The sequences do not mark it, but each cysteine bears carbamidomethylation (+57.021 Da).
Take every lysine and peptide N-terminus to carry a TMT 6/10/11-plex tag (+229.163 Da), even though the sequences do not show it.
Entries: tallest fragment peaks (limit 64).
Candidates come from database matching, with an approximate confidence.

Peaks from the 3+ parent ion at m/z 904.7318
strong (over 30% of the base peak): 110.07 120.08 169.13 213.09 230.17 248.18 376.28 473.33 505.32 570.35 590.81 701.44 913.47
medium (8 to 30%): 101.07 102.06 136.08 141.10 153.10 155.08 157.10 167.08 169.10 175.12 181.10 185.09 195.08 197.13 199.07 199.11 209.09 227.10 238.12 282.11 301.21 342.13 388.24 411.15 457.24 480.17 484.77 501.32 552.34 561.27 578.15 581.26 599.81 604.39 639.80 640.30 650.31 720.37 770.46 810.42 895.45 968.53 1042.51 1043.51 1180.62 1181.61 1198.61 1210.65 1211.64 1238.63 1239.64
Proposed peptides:
1. ASLS(ph)PMDEPVPDS(ph)ES(ph)PVEK [confident, 98%]
Chemical formula: C101[13C]8H179N22[15N]2O47P3S
Theoretical neutral mass: 2711.1497 Da
Bond coverage: 7 of 18
Source protein: Microtubule-associated protein 1B (Map1b, P14873)
Species: Mus musculus
Neutral mass: 2711.174 Da
Order not shown by the fragments: S4-S15
Identified fragments: 376.28 is y1 | 505.32 is y2 | 604.39 is y3 | 701.44 is y4 | 301.21 is b1 | 388.24 is b2 | 501.32 is b3 | 770.46 is y5-H3PO4 | 639.80 is y9-H3PO4^2 | 570.35 is b4-H3PO4 | 650.31 is b4-H2O | 913.47 is b7-H3PO4 | 1042.51 is b8-H3PO4 | 1238.63 is b10-H3PO4 | 473.33 is a3 | 342.13 is internal DEP | 102.06 is E immonium | 230.17 is intact tag | 640.30 is y9-H3PO4^2 13C | 1043.51 is b8-H3PO4 13C | 1239.64 is b10-H3PO4 13C

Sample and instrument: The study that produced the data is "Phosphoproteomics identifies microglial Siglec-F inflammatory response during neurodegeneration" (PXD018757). The sample material stems from Mus musculus. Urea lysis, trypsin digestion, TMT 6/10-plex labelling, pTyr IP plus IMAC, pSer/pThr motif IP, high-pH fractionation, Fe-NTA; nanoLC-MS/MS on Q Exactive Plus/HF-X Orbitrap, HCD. Sample conditions: method: TMT labelled, phosphopeptide enrichment, LC-MS/MS. The proteins had been digested by trypsin. Spectra were acquired by HCD fragmentation.